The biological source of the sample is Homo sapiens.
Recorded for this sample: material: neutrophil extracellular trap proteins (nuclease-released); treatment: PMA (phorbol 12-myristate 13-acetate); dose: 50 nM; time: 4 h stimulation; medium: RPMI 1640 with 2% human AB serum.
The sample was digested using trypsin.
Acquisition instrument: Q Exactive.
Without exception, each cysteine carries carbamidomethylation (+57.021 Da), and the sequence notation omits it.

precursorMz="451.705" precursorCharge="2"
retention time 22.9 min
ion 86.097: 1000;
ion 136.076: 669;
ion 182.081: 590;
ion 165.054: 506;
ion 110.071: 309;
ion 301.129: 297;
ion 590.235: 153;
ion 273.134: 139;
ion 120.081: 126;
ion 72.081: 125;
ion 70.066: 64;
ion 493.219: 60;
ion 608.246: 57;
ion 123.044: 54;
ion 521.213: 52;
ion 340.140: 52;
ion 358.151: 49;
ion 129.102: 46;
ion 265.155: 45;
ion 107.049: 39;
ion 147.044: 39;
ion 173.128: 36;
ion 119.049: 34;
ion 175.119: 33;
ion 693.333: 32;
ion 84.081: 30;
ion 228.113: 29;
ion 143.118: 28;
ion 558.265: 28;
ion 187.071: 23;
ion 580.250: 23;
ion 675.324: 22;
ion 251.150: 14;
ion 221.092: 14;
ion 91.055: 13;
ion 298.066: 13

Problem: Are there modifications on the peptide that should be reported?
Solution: No, none to report.

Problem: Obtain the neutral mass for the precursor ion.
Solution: That works out to 901.395 Da: (m/z − 1.00728) × 2.

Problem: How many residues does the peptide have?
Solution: 7 residues long.

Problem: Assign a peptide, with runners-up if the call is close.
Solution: HYGYSLY (very strong, 98%)

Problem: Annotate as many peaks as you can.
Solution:
182.081 y1
301.129 b2
358.151 b3
521.213 b4
608.246 b5
340.140 b3-18
590.235 b5-18
273.134 a2
493.219 a4
580.250 a5
221.092 internal-YG
86.097 immonium L/I
110.071 immonium H
136.076 immonium Y